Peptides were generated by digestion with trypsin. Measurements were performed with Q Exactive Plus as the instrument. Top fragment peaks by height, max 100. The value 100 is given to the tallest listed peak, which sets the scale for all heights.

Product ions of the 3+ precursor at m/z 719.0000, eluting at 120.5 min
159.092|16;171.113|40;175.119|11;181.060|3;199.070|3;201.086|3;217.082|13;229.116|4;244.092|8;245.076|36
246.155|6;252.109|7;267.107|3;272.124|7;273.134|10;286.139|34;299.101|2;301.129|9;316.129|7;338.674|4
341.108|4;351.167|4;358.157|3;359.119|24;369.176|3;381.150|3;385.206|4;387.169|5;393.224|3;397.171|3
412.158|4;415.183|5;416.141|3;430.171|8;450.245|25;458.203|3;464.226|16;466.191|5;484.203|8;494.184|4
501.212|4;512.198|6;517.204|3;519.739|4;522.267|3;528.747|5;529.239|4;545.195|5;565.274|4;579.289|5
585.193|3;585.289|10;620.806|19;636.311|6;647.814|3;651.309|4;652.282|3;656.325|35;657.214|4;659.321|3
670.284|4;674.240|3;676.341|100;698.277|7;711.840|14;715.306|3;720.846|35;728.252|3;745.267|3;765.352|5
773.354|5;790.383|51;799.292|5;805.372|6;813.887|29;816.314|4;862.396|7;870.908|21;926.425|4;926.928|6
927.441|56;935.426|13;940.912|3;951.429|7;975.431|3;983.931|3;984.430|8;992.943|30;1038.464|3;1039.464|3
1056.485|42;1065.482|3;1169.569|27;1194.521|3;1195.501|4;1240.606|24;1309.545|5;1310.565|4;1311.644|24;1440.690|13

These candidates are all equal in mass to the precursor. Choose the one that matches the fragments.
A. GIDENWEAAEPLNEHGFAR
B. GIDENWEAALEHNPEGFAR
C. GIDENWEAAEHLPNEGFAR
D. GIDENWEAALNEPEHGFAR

B = GIDENWEAALEHNPEGFAR. In terms of matched b and y ions, the counts are 20 for A, 28 for B, 22 for C and 22 for D.

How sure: 0.99
Matched peaks:
  159.092 imm(W)
  171.113 b2
  175.119 y1
  201.086 internal EA
  217.082 internal DE-28
  244.092 internal EN
  245.076 internal DE
  246.155 y2
  252.109 internal HN
  267.107 internal EH
  272.124 internal EAA
  273.134 internal NW-28
  286.139 b3
  301.129 internal NW
  316.129 internal WE
  338.674 y6^2+
  341.108 internal DEN-18
  359.119 internal DEN
  381.150 internal EHN
  385.206 internal EAAL
  387.169 internal WEA
  393.224 y3
  397.171 b4-18
  412.158 internal ENW-18
  415.183 b4
  430.171 internal ENW
  450.245 y4
  458.203 internal WEAA
  464.226 y8^2+
  501.212 internal NWEA
  512.198 b5-17
  519.739 y9-18^2+
  528.747 y9^2+
  545.195 internal DENW
  579.289 y5
  585.289 y10^2+
  620.806 y11^2+
  647.814 y12-17^2+
  656.325 y12^2+
  659.321 y6-17
  676.341 y6
  698.277 b6-17
  711.840 y13-18^2+
  715.306 b6
  720.846 y13^2+
  773.354 y7-17
  790.383 y7
  805.372 y14-17^2+
  813.887 y14^2+
  862.396 y15-17^2+
  870.908 y15^2+
  926.425 y16-18^2+
  926.928 y16-18^2+ 13C
  927.441 y8
  935.426 y16^2+
  983.931 y17-18^2+
  984.430 y17-17^2+
  992.943 y17^2+
  1039.464 y9-17
  1056.485 y9
  1169.569 y10
  1240.606 y11
  1311.644 y12
  1440.690 y13